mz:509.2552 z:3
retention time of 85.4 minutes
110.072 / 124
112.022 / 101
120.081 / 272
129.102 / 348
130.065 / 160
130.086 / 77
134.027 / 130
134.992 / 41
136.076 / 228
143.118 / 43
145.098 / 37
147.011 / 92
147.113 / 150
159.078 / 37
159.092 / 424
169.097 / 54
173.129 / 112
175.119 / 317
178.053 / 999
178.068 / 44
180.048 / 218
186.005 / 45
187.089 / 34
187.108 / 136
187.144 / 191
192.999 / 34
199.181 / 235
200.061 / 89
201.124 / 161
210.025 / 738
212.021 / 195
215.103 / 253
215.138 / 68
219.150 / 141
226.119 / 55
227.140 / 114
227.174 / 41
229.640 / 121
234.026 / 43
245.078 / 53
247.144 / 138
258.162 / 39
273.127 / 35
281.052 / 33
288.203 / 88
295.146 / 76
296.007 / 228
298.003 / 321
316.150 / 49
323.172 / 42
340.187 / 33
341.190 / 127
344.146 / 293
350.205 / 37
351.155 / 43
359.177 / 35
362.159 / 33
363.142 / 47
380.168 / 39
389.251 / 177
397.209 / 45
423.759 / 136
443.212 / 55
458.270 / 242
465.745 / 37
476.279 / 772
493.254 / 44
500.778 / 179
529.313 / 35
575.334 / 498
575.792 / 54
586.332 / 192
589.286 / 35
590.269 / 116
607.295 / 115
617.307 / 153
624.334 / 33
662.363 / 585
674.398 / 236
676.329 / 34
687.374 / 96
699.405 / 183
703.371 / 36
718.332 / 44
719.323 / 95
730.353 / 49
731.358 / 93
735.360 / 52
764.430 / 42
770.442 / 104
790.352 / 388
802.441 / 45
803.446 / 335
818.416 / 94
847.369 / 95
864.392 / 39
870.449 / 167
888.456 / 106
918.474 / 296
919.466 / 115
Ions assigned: H immonium = 110.072; W immonium = 159.092; y1 = 175.119; y4-H2O^2 = 229.640; y2 = 288.203; b5-H2O^2 = 295.146; y5-NH3^2 = 323.172; b6-H2O^2 = 359.177; b3-H2O = 362.159; b3-NH3 = 363.142; b3 = 380.168; y3 = 389.251; y4-H2O = 458.270; y4 = 476.279; b4 = 493.254; b5-H2O = 589.286; b5-NH3 = 590.269; b5 = 607.295; y5 = 662.363; b11^2 = 676.329; b6-NH3 = 718.332; b6 = 735.360; b7-NH3 = 847.369; b7 = 864.392; y7 = 919.466
Top hit: QNHLNQEWSTLR, probability 99%
Mods: none | Chemical formula: C65H100N22O21 | Mass error: +0.3 ppm | Explained intensity: 26% | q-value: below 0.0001 | Protein match: Spectrin beta chain (beta-Spec, Q00963) | Organism: Drosophila melanogaster | Neutral mass: 1524.744 Da

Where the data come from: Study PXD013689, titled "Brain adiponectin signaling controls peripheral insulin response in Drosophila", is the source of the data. The analysed material came from Drosophila melanogaster. Conditions of this sample: material: whole larvae lysate; extract: anti-Myc immunoprecipitation. Cleaved with trypsin. Analysis was carried out on Q Exactive.